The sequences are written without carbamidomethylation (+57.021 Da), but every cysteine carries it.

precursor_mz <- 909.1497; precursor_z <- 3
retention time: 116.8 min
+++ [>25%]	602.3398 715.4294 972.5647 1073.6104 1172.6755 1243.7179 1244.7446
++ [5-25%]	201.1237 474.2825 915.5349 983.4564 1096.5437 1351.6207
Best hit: LGDQPTHYALEGSIAVTGSLIQWLR
ID confidence: strong, 90%
Mass error: +1.4 ppm
Explained intensity: 94%
Observed mass: 2724.427 Da
Order taken from the database: L1-A9, E11-I14, S19-L20, W23-R25
Explained peaks:
* 201.1237 = internal-SI
* 474.2825 = y3
* 602.3398 = y4
* 715.4294 = y5
* 915.5349 = y7
* 972.5647 = y8
* 983.4564 = b9
* 1073.6104 = y9
* 1096.5437 = b10
* 1172.6755 = y10
* 1243.7179 = y11
* 1351.6207 = b13-H2O

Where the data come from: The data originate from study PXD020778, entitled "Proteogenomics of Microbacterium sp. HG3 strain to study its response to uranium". The origin of the sample is Microbacterium sp. Conditions of this sample: strain: HG3. For digestion, trypsin was used. Data were collected on Q Exactive HF.